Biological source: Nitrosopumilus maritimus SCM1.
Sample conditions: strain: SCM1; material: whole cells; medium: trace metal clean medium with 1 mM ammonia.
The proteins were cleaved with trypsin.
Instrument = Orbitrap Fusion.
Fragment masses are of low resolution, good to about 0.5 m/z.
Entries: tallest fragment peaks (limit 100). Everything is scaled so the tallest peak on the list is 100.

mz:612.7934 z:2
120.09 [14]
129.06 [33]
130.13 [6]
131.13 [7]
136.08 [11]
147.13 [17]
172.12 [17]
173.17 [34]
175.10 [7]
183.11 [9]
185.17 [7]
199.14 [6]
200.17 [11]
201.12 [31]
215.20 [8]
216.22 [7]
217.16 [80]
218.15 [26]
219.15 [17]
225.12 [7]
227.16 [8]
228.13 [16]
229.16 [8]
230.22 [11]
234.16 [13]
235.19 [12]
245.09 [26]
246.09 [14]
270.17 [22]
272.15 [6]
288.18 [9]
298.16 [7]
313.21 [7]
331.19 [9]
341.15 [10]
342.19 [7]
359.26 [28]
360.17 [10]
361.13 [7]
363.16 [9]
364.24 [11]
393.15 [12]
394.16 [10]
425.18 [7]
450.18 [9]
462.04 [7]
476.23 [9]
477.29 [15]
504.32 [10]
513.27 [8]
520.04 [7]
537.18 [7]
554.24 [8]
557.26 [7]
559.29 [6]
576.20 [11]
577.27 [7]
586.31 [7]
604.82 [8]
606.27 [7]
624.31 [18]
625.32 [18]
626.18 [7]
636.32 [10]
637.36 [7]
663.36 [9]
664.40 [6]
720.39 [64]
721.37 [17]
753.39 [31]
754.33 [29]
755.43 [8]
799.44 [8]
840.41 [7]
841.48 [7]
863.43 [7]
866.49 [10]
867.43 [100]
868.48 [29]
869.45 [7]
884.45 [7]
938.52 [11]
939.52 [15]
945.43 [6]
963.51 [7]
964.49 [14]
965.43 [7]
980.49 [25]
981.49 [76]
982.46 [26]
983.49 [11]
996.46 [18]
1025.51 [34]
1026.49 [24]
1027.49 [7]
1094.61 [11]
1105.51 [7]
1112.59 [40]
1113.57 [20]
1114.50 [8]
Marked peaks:
* 147.13 = y1
* 363.16 = y3
* 450.18 = y4
* 537.18 = y5
* 624.31 = y6
* 753.39 = y7
* 866.49 = y8
* 980.49 = y9
* 245.09 = b2
* 359.26 = b3
* 129.06 = y1-H2O
* 606.27 = y6-H2O
* 963.51 = y9-NH3
* 227.16 = b2-H2O
* 341.15 = b3-H2O
* 217.16 = a2
* 331.19 = a3
* 360.17 = b3 isotope
Top hit: MINLESSSSEK
ID confidence: probable
Next best: -
Modified residues: none; Chemical formula: C49H85N13O21S; Explained intensity: 22%; Bonds covered: 8 of 10; Protein: Sulfatase (Nmar_0154, A9A1T1); Precursor neutral mass: 1223.572 Da; Stretches of unproven order: M1-I2, S9-E10